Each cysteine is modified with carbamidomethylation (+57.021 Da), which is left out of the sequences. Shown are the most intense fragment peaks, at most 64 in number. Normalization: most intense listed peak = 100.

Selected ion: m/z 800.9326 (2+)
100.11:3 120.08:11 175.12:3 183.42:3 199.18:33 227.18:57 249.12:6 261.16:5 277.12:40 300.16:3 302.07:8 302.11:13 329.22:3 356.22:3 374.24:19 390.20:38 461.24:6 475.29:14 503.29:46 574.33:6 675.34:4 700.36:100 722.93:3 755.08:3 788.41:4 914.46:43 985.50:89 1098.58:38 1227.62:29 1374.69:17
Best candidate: ILFEIADVPEEVAR
Estimated confidence: 0.99
Mods: none | Formula: C73H117N17O23 | Monoisotopic mass: 1599.8508 Da | Mass error: -0.1 ppm | Intensity explained: 91% | Bonds covered: 7 of 13 | Organism: Liquorilactobacillus hordei | Order not shown by the fragments: D7-V8, P9-A13
Assigned peaks: 175.12 is y1, 700.36 is y6, 914.46 is y8, 985.50 is y9, 1098.58 is y10, 1227.62 is y11, 1374.69 is y12, 227.18 is b2, 374.24 is b3, 503.29 is b4, 199.18 is a2, 475.29 is a4, 249.12 is internal-FE-CO, 261.16 is internal-LF, 277.12 is internal-FE, 390.20 is internal-LFE, 461.24 is internal-FEIA, 120.08 is imm F

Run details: Sample details: organism: Liquorilactobacillus hordei; strain: TMW 1.1822; material: whole culture cells; treatment: none (single culture); time: 10 hour; medium: water kefir medium. enzyme=trypsin. Fragmentation: HCD; instrument: Q Exactive HF.